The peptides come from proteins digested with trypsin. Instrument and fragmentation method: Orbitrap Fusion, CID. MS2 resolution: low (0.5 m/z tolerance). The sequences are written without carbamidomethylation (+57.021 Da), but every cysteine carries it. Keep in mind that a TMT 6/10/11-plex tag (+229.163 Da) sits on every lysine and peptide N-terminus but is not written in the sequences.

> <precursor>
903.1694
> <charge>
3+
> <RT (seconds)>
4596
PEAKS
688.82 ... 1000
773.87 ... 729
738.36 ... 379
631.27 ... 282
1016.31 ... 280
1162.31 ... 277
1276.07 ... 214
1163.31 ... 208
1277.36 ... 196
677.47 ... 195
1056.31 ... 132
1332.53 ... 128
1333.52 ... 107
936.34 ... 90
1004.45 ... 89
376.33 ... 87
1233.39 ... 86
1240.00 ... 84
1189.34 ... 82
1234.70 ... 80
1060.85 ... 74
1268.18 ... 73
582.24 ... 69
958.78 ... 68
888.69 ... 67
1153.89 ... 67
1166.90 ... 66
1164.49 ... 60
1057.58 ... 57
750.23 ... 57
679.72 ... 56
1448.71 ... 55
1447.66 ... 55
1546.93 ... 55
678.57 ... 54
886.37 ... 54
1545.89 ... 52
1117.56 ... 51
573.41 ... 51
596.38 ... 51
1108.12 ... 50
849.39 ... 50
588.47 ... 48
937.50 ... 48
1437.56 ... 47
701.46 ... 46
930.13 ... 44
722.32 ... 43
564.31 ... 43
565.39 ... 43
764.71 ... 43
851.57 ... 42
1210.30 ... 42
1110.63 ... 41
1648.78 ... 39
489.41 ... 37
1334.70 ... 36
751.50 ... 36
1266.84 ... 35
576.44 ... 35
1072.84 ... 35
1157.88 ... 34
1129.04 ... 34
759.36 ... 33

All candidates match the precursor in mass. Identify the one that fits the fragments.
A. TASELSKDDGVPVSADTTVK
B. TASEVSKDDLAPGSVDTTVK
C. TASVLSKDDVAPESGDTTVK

The answer is C, TASVLSKDDVAPESGDTTVK.

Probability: 99%
Assignments: y1 = 376.33 | b7++ = 573.41 | b8++ = 631.27 | y4 = 677.47 | y4 isotope = 678.57 | b9++ = 688.82 | b10++ = 738.36 | b11++ = 773.87 | y6 = 849.39 | b13++ = 886.37 | b14++ = 930.13 | y7 = 936.34 | y7 isotope = 937.50 | y15++ = 1004.45 | b16++ = 1016.31 | y9 = 1162.31 | y9 isotope = 1163.31 | y19++ = 1189.34 | y10 = 1233.39 | y11 = 1332.53 | y11 isotope = 1333.52 | y12 = 1447.66 | y12 isotope = 1448.71 | b11 = 1545.89 | b11 isotope = 1546.93